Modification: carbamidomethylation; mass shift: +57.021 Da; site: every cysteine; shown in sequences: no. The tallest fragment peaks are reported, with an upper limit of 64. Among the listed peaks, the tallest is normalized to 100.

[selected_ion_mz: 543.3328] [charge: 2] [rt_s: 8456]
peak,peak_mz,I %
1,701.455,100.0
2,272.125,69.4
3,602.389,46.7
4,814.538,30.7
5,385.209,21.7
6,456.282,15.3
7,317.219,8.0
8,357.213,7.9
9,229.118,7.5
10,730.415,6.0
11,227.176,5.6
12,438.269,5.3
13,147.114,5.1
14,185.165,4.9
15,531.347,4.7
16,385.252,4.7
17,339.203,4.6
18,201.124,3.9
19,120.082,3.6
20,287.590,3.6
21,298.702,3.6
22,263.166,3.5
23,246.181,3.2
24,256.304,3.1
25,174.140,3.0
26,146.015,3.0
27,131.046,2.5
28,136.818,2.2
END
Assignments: {"y1 +K": 147.114, "y2 +V": 246.181, "y3 +A": 317.219, "y5 +TI": 531.347, "y6 +A": 602.389, "y7 +V": 701.455, "y8 +I": 814.538, "b2 +(+43.01)-DL": 272.125, "b3 +I": 385.209, "a1": 131.046, "a3": 357.213, "int(LI)": 227.176}
Likeliest peptide: (+43.01)-DLIVATIAVK
Confidence: firm
PTMs: carbamylation on the N-terminus
Formula: C49H88N12O15
Theoretical neutral mass: 1084.6492 Da
Share of listed intensity explained: 80%
Source protein: Bifunctional purine biosynthesis protein ATIC (ATIC, P31939)
Species: Homo sapiens
Observed mass: 1084.651 Da
Order not shown by the fragments: D1-L2, T6-I7

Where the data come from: The sample comes from Homo sapiens. Proteolytic enzyme: trypsin. The method of fragmentation was HCD.